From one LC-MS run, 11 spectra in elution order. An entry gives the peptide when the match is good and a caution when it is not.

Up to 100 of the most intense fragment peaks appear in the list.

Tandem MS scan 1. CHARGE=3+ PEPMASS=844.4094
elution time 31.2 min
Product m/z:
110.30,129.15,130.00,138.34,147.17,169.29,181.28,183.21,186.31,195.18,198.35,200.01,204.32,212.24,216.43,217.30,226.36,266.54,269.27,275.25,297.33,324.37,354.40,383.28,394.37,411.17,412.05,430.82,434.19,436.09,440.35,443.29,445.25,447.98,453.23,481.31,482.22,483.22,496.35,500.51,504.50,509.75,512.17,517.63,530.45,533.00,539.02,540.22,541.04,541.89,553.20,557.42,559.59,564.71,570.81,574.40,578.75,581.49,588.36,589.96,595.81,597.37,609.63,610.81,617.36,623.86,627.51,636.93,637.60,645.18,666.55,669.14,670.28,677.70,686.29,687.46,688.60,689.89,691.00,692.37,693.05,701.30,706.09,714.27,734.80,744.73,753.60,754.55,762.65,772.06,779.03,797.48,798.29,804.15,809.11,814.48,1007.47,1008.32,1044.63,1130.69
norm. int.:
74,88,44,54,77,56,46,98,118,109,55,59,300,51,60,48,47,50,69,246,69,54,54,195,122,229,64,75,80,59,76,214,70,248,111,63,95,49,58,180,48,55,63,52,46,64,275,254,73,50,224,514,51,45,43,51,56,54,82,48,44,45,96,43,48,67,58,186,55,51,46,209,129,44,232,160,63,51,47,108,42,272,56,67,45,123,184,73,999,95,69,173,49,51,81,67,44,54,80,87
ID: SEGHEEKPLPPAQ[Deamidated]SQTQEGGPAAGK (50%); or SEGHEEKPLPPAQSQTQEGGPAAGK at M+1 (35%); or SEGHEEKPLPPAQSQ[Deamidated]TQEGGPAAGK (5%)
Protein's organism: Mus musculus | Measured neutral mass: 2530.206 Da
Peaks accounted for, taking the likeliest candidate:
  147.17 y1
  204.32 y2
  275.25 y3
  443.29 y5
  500.51 y6
  557.42 y7
  686.29 y8
  814.48 y9
  1130.69 y12
  762.65 y16 2+
  411.17 b4
  669.14 b6
  447.98 b8 2+
  553.20 b10 2+
  636.93 b12 2+
  701.30 b13 2+
  744.73 b14 2+
  809.11 b15 2+
  129.15 y1-H2O
  186.31 y2-H2O
  482.22 y6-H2O
  692.37 b13-H2O 2+
  383.28 a4
  797.48 b7 or y9-NH3
  412.05 b4 isotope

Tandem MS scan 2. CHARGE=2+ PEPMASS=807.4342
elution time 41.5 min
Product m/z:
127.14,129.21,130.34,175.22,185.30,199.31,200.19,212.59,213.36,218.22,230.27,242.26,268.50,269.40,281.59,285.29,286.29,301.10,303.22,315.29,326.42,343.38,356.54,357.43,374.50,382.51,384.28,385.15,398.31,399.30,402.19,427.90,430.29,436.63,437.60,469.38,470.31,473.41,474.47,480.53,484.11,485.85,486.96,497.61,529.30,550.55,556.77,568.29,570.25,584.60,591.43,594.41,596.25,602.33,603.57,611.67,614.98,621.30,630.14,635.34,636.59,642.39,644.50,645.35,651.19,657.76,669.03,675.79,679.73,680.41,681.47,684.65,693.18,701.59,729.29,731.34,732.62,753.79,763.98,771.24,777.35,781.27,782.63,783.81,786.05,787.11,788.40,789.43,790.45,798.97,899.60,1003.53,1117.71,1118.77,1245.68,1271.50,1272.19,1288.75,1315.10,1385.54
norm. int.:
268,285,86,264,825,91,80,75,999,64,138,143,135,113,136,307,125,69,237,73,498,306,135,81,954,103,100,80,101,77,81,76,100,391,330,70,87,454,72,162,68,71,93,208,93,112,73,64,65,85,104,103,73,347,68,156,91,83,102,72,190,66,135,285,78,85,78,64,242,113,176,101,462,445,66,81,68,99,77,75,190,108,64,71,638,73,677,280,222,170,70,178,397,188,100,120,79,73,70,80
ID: VILK[Carbamyl]NSQGEEVAQR (90%)
Theoretical neutral mass: 1612.8533 Da | Cleavages seen: 11 of 13 | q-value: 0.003 | Measured neutral mass: 1612.854 Da
Peaks accounted for:
  175.22 y1
  303.22 y2
  374.50 y3
  473.41 y4
  602.33 y5
  731.34 y6
  788.40 y7
  1003.53 y9
  1117.71 y10
  1288.75 y11
  701.59 y12 2+
  213.36 b2
  326.42 b3
  497.61 b4
  611.67 b5
  285.29 y2-H2O
  899.60 y8-NH3
  480.53 b4-NH3
  594.41 b5-NH3
  680.41 b6-H2O
  681.47 b6-NH3
  185.30 a2
  469.38 a4
  474.47 y4 isotope
  789.43 y7 isotope
  1118.77 y10 isotope

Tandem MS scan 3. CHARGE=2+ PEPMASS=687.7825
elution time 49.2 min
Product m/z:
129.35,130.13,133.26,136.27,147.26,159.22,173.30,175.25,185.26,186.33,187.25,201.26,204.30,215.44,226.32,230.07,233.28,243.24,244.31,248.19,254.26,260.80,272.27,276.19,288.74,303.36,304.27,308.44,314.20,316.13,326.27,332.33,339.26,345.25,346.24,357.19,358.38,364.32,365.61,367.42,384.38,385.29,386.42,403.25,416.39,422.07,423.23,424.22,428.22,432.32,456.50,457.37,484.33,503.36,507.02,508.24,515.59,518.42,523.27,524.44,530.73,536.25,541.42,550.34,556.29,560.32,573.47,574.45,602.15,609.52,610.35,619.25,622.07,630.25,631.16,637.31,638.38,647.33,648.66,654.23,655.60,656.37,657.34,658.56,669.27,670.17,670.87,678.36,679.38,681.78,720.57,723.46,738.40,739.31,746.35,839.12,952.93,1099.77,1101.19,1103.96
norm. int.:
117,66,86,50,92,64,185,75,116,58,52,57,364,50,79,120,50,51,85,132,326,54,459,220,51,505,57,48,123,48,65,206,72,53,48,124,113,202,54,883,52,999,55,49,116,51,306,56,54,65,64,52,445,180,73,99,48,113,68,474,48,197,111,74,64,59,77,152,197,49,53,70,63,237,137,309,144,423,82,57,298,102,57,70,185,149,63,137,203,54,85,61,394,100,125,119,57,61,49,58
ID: N[Deamidated]C[Carbamidomethyl]M[Oxidation]LTTLC[Carbamidomethyl]C[Carbamidomethyl]GK (65%); or N[Deamidated]C[Carbamidomethyl]M[Oxidation]LTTIC[Carbamidomethyl]C[Carbamidomethyl]GK (30%)
Measured neutral mass: 1373.550 Da
Peaks accounted for, taking the likeliest candidate:
  147.26 y1
  204.30 y2
  364.32 y3
  524.44 y4
  738.40 y6
  550.34 y9 2+
  276.19 b2
  423.23 b3
  536.25 b4
  518.42 b4-H2O
  248.19 a2
  508.24 a4
  637.31 y5 or b5
  424.22 b3 isotope
  739.31 y6 isotope

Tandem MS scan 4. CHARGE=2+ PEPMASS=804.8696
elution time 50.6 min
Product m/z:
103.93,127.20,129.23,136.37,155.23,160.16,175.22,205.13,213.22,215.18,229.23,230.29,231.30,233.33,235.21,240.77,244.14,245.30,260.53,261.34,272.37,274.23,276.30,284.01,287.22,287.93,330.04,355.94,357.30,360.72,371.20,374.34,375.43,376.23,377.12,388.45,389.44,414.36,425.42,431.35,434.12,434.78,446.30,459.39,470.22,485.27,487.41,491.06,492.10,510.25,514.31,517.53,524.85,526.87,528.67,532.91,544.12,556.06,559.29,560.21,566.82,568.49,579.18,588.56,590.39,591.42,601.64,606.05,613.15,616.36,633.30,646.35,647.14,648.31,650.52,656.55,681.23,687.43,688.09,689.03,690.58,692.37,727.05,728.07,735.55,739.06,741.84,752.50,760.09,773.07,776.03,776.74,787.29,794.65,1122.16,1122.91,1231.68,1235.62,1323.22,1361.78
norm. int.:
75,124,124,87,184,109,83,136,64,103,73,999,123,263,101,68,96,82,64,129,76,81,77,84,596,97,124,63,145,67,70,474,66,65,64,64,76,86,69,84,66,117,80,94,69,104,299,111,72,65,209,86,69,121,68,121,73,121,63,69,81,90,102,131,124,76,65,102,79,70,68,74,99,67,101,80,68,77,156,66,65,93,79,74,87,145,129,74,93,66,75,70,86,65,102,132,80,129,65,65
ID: VDDEMPQHAVLSGPN (99%)
Theoretical neutral mass: 1607.7250 Da | Cleavages seen: 10 of 14 | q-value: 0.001 | Measured neutral mass: 1607.725 Da
Peaks accounted for:
  230.29 y2
  287.22 y3
  374.34 y4
  487.41 y5
  794.65 y8
  215.18 b2
  459.39 b4
  590.39 b5
  687.43 b6
  1235.62 b11
  739.06 b14 2+
  213.22 y2-NH3
  357.30 y4-NH3
  568.49 y6-H2O
  1361.78 b13-H2O
  431.35 a4
  375.43 y4 isotope

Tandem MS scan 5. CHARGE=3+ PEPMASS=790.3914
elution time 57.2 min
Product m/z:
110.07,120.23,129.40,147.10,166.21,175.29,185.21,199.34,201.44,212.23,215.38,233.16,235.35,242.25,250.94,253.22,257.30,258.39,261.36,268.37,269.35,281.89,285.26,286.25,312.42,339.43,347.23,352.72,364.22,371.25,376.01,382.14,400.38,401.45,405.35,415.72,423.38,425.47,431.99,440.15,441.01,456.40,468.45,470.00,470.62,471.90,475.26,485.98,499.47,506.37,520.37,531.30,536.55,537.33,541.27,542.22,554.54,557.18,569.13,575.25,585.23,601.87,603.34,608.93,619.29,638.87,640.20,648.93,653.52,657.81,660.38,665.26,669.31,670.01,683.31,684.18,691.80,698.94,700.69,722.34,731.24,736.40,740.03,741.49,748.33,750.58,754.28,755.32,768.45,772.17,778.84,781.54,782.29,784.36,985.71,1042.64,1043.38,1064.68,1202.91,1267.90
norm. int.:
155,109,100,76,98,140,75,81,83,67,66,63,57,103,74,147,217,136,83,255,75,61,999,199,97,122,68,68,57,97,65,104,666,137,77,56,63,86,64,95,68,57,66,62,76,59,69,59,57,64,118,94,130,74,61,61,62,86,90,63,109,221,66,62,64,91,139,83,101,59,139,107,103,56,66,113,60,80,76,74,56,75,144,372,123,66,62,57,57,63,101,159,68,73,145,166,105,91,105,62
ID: FHDPDSAVVAQHLTNTVFVDR at M+1 (40%); or FHDPDSAVVAQ[Deamidated]HLTNTVFVDR (5%)
Measured neutral mass: 2368.152 Da (M+1 peak)
Peaks accounted for, taking the likeliest candidate:
  175.29 y1
  536.55 y4
  1064.68 y9
  750.58 y13 2+
  1042.64 y19 2+
  741.49 y20 3+
  285.26 b2
  400.38 b3
  520.37 b10 2+
  257.30 a2
  110.07 Imm-H
  120.23 Imm-F
  401.45 b3 isotope

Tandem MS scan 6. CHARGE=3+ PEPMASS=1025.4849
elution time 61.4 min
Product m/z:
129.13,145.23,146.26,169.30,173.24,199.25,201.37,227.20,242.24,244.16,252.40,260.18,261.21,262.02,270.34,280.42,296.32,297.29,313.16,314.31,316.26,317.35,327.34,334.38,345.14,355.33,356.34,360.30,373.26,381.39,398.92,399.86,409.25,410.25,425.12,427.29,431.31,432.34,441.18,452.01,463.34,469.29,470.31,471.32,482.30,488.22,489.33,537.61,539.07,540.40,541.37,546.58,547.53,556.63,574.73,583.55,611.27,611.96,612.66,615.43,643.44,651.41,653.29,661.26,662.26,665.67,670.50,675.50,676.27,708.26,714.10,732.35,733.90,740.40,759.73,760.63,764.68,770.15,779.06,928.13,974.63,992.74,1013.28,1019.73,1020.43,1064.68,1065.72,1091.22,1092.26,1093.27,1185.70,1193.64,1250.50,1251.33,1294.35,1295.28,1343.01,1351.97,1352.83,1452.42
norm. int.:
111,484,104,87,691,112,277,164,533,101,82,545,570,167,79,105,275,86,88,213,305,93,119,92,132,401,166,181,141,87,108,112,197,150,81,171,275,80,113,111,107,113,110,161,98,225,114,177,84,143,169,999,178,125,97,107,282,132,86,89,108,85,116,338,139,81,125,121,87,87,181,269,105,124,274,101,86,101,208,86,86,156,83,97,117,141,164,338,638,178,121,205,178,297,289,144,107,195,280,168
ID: TASIDSNQEPYAHAAPESIPATFEDAVN[Deamidated]K (35%); or TASIDSNQEPYAHAAPESIPATFEDAVNK at M+1 (10%); or TASIDSNQ[Deamidated]EPYAHAAPESIPATFEDAVNK (10%)
Measured neutral mass: 3073.433 Da
Peaks accounted for, taking the likeliest candidate:
  1092.26 y10
  1193.64 y22 2+
  1294.35 y24 2+
  1351.97 y25 2+
  173.24 b2
  260.18 b3
  373.26 b4
  488.22 b5
  779.06 b15 2+
  129.13 y1-H2O
  244.16 y2-H2O
  242.24 b3-H2O
  355.33 b4-H2O
  145.23 a2
  1019.73 parent-H2O 3+
  1093.27 y10 isotope

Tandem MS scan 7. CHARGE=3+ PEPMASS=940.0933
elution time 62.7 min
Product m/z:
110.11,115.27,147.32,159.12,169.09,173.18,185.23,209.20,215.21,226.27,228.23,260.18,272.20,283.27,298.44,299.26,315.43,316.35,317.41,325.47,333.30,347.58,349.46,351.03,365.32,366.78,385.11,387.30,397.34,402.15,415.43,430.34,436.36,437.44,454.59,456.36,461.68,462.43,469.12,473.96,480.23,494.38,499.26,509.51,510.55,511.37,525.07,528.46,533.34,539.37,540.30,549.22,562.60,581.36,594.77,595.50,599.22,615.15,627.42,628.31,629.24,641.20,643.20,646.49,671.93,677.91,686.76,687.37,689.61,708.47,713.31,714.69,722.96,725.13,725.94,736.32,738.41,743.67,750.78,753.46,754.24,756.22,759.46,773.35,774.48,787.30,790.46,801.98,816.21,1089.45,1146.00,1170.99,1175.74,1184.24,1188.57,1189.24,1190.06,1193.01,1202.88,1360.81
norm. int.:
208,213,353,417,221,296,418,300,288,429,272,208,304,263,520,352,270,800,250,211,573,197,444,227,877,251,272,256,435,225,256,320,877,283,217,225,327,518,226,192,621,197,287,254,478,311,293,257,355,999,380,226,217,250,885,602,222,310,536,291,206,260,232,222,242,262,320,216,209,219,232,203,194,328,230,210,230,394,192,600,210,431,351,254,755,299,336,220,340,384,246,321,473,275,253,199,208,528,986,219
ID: VQHAPPEM[Oxidation]GPQPSAEASWQFFMSDK (98%)
Theoretical neutral mass: 2817.2527 Da | Cleavages seen: 14 of 24 | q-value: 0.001 | Protein's organism: Mus musculus | Measured neutral mass: 2817.258 Da
Peaks accounted for:
  147.32 y1
  349.46 y3
  480.23 y4
  627.42 y5
  774.48 y6
  1175.74 y9
  816.21 y14 2+
  228.23 b2
  365.32 b3
  436.36 b4
  533.34 b5
  759.46 b7
  1188.57 b11
  686.76 b13 2+
  787.30 b15 2+
  677.91 b13-H2O 2+
  110.11 Imm-H
  159.12 Imm-W
  437.44 b4 isotope
  628.31 y5 isotope

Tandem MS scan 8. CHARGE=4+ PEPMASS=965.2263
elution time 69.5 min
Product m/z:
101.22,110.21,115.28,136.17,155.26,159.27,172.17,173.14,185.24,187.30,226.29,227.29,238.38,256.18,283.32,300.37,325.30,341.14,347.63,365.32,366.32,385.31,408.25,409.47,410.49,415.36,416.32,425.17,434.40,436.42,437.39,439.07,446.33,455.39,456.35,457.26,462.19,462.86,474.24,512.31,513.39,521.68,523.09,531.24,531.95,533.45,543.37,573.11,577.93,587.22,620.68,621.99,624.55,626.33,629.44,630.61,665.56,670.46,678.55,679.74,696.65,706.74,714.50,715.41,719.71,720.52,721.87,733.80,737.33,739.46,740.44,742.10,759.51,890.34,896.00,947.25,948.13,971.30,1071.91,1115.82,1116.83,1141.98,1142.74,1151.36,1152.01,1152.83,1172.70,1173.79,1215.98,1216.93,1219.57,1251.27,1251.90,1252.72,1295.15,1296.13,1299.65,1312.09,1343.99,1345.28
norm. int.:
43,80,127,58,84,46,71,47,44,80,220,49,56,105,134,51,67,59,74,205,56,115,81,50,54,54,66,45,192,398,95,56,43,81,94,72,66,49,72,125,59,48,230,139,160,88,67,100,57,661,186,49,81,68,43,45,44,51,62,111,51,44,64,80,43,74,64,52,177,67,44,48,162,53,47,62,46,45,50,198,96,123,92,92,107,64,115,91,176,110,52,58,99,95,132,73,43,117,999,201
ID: VQHAPPEMGPQPSAEASWQFFM[Oxidation]SDKPLNLSVSLSK at M+1 (55%); or VQHAPPEMGPQPSAEASWQFFM[Oxidation]SDKPLN[Deamidated]LSVSLSK (20%); or VQHAPPEMGPQPSAEASWQ[Deamidated]FFM[Oxidation]SDKPLNLSVSLSK (10%)
Protein's organism: Mus musculus | Measured neutral mass: 3856.876 Da (M+1 peak)
Peaks accounted for, taking the likeliest candidate:
  434.40 y4
  715.41 y18 3+
  1115.82 y19 2+
  1151.36 y20 2+
  1215.98 y21 2+
  1251.27 y22 2+
  365.32 b3
  436.42 b4
  759.51 b7
  523.09 b10 2+
  1172.70 b11
  587.22 b11 2+
  533.45 y5 or b5
  110.21 Imm-H
  159.27 Imm-W
  366.32 b3 isotope
  437.39 b4 isotope
  1173.79 b11 isotope

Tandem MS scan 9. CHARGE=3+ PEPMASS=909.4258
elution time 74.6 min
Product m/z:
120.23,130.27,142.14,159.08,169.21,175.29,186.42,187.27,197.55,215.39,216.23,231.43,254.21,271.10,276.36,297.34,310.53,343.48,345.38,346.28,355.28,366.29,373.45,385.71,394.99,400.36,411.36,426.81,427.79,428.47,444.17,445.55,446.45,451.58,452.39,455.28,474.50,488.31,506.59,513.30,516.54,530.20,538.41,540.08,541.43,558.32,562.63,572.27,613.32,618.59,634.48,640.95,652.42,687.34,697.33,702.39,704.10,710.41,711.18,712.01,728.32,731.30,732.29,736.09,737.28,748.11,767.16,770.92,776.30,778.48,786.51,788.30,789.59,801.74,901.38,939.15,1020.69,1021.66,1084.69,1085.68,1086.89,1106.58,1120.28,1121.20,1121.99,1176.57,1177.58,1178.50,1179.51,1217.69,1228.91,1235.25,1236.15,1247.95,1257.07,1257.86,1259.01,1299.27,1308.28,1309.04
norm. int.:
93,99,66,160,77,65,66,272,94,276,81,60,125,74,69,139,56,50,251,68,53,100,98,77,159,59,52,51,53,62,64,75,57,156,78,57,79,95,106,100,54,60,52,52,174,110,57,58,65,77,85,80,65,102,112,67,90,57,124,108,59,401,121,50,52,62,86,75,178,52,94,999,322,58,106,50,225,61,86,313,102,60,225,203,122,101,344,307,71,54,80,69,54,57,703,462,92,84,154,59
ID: no confident match
Measured neutral mass: 2725.256 Da

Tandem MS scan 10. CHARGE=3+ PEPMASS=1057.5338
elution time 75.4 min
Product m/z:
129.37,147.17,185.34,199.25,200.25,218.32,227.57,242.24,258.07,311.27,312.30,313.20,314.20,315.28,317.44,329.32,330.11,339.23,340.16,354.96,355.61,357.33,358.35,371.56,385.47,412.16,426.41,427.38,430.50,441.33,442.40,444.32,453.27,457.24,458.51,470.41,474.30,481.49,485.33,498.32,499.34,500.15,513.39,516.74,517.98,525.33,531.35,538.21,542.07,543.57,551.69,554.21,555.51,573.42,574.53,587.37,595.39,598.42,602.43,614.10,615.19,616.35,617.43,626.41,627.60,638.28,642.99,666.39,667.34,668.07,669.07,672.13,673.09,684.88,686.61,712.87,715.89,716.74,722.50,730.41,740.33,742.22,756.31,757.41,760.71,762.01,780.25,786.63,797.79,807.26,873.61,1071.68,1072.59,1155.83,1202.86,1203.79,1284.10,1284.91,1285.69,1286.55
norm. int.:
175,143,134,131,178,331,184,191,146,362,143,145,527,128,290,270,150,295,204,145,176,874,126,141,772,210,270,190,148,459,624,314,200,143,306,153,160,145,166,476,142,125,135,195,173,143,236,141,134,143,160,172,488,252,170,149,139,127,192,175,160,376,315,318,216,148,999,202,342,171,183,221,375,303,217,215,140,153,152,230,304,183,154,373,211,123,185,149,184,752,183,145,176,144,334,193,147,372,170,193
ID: ANQAIQMAC[Carbamidomethyl]QN[Deamidated]LVDPGSSPSQVLSAATIVAK (45%); or ANQAIQMAC[Carbamidomethyl]Q[Deamidated]NLVDPGSSPSQVLSAATIVAK (20%); or ANQAIQMAC[Carbamidomethyl]QNLVDPGSSPSQVLSAATIVAK at M+1 (20%); or ANQAIQMAC[Carbamidomethyl]QNLVDPGSSPSQ[Deamidated]VLSAATIVAK (5%)
Measured neutral mass: 3169.580 Da
Peaks accounted for, taking the likeliest candidate:
  147.17 y1
  218.32 y2
  317.44 y3
  430.50 y4
  531.35 y5
  602.43 y6
  760.71 y8
  873.61 y9
  1284.91 y13
  642.99 y13 2+
  686.61 y14 2+
  807.26 y17 2+
  314.20 b3
  385.47 b4
  498.32 b5
  626.41 b6
  757.41 b7
  200.25 y2-H2O
  513.39 y5-H2O
  499.34 b5 isotope

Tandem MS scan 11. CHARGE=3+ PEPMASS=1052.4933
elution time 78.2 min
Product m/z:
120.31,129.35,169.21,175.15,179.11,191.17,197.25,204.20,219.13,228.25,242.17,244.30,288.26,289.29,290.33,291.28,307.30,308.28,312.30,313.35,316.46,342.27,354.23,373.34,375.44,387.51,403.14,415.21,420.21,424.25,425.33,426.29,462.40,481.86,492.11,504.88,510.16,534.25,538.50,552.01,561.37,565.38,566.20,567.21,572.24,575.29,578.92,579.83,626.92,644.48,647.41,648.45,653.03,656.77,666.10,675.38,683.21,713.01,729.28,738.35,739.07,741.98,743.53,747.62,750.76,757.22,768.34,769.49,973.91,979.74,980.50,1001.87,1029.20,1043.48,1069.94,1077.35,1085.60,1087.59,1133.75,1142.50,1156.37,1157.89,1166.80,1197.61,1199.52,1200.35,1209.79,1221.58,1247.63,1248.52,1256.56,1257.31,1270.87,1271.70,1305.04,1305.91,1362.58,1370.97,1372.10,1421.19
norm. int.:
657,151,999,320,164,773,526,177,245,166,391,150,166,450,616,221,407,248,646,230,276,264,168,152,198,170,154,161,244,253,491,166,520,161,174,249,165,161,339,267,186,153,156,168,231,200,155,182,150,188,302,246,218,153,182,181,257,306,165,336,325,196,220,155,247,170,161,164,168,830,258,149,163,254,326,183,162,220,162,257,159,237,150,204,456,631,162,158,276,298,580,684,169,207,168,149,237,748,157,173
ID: AFPVDLLDNC[Carbamidomethyl]THEELEN[Deamidated]SSEDYLSSLR at M+1 (70%); or AFPVDLLDN[Deamidated]C[Carbamidomethyl]THEELENSSEDYLSSLR at M+1 (15%); or AFPVDLLDNC[Carbamidomethyl]THEELENSSEDYLSSLR at M+2 (5%)
Protein's organism: Mus musculus | Measured neutral mass: 3154.458 Da (M+1 peak)
Peaks accounted for, taking the likeliest candidate:
  175.15 y1
  375.44 y3
  462.40 y4
  575.29 y5
  738.35 y6
  578.92 y10 2+
  1271.70 y11
  1085.60 y18 2+
  1200.35 y20 2+
  1256.56 y21 2+
  1370.97 y23 2+
  979.74 y25 3+
  219.13 b2
  415.21 b4
  1043.48 b18 2+
  191.17 a2
  288.26 y2 or a3
  757.22 b13 2+ or y13 2+
  1142.50 y19 2+ or b20-H2O 2+
  120.31 Imm-F

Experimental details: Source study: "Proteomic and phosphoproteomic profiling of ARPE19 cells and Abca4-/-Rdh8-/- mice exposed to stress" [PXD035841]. Organisms in this study: Homo sapiens and Mus musculus. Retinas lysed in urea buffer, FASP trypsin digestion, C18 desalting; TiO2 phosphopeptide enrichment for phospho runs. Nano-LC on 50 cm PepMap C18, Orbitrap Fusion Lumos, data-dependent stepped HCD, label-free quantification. Sample details: genotype: Abca4-/-Rdh8-/- double knockout; material: retina. The digest was prepared with trypsin. Setup: Orbitrap Fusion Lumos, HCD. Fragment m/z values are accurate only to about 0.5.